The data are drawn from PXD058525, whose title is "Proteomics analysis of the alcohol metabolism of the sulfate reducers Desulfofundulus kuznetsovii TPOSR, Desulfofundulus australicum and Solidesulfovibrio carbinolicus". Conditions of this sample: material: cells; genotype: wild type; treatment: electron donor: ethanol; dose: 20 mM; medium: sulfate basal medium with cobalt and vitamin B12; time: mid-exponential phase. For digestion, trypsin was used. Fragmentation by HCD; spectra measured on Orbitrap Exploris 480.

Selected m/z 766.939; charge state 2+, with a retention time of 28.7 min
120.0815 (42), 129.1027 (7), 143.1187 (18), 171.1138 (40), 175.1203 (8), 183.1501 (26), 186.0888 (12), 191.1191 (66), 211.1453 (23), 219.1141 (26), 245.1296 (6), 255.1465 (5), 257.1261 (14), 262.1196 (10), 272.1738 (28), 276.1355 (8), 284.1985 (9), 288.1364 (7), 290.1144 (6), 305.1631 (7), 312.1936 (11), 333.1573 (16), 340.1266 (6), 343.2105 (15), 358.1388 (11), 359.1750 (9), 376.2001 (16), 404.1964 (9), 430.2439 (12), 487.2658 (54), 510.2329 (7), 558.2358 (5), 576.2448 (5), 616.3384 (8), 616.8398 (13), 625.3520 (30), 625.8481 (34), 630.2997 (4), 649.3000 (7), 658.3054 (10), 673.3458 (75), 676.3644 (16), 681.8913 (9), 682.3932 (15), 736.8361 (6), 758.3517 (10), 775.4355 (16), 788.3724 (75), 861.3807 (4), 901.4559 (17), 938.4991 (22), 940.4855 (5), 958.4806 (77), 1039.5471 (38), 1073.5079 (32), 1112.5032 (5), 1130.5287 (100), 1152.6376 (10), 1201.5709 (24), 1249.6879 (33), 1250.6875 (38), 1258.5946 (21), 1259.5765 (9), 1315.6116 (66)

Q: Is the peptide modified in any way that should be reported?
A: Nope.

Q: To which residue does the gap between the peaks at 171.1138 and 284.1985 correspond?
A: The peaks are 113.0847 apart, matching leucine or isoleucine (L/I) with residue mass 113.0841.

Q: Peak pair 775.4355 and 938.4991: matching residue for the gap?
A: The spacing comes out at 163.0636. That corresponds to tyrosine (Y), residue mass 163.0633.

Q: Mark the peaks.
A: 676.36 y7, 775.44 y8 +V, 938.50 y9 +Y, 1039.55 y10 +T, 1152.64 y11 +L, 1249.69 y12 +P, 625.35 y12^2+, 681.89 y13^2+ +L, 171.11 b2 +AV, 284.20 b3 +L, 129.10 y1-H2O, 616.34 y12-H2O^2+, 616.84 y12-NH3^2+, 143.12 a2, 625.85 y12^2+ 13C, 1250.69 y12 13C

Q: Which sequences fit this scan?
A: AVLPLTYVNSSAAVK
How sure: 90%
Another precursor seems to contribute: AFGGAGDGLDWGSAPR (2+), giving 175.12 y1, 219.11 b2, 272.17 y2, 276.14 b3, 333.16 b4, 343.21 y3, 404.20 b5, 430.24 y4, 487.27 y5, 576.24 b7, 673.35 y6, 788.37 y7, 861.38 b10, 901.46 y8, 958.48 y9, 1073.51 y10, 1130.53 y11, 1201.57 y12, 1258.59 y13, 1315.61 y14